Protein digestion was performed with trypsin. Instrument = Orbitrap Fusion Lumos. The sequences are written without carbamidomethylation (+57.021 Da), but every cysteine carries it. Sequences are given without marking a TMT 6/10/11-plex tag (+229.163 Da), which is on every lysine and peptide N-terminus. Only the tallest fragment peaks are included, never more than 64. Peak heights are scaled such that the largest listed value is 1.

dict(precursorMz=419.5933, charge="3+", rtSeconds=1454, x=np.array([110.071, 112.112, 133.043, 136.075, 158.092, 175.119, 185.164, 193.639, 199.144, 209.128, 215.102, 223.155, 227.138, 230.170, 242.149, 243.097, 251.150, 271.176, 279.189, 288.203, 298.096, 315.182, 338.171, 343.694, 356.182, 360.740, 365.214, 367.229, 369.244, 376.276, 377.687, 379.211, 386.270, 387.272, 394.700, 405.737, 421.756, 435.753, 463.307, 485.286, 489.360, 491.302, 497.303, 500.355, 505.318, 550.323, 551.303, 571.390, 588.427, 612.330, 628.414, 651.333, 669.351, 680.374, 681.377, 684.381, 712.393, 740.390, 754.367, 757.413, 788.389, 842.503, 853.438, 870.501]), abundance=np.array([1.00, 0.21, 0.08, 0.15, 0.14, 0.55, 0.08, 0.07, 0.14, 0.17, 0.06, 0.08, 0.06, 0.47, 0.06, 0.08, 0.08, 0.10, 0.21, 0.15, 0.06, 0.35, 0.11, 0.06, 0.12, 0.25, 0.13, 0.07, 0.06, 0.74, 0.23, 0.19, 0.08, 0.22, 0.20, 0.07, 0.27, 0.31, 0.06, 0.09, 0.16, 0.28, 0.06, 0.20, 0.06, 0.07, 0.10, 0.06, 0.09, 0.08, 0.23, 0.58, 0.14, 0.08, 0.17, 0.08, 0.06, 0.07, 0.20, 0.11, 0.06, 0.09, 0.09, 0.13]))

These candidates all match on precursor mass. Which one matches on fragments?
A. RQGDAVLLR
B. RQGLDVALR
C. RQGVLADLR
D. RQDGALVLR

Best fit: D

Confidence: confident, 99%
Interpreted peaks: 158.092 = y1-NH3; 175.119 = y1; 193.639 = b1 2+; 230.170 = tag ion; 242.149 = GAL internal; 271.176 = y2-NH3; 288.203 = y2; 315.182 = b3 2+; 343.694 = b4 2+; 379.211 = b5 2+; 386.270 = b1; 387.272 = y3; 435.753 = b6 2+; 485.286 = b7 2+; 497.303 = b2-NH3; 500.355 = y4; 571.390 = y5; 612.330 = b3-NH3; 628.414 = y6; 669.351 = b4-NH3; 740.390 = b5-NH3; 757.413 = b5; 842.503 = a6; 870.501 = b6